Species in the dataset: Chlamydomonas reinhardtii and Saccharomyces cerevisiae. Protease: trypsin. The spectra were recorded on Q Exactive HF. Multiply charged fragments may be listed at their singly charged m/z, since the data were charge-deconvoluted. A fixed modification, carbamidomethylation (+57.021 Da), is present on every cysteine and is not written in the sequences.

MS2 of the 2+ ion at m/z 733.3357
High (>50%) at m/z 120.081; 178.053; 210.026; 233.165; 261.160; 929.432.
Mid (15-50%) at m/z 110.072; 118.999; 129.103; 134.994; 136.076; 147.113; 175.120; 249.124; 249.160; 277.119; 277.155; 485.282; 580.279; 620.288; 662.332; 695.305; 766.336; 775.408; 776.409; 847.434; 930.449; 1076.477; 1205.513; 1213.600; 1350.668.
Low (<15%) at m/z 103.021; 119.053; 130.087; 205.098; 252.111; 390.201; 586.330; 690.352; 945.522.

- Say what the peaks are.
  147.113 (y1 +K), 580.279 (y5), 695.305 (y6 +D), 766.336 (y7 +A), 1076.477 (y9 +FY), 1205.513 (y10 +E), 261.160 (b2 +LF), 390.201 (b3 +E), 129.103 (y1-H2O), 130.087 (y1-NH3), 233.165 (a2), 120.081 (Imm-F), 136.076 (Imm-Y)

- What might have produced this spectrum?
  LFEFYADCSSVK 99%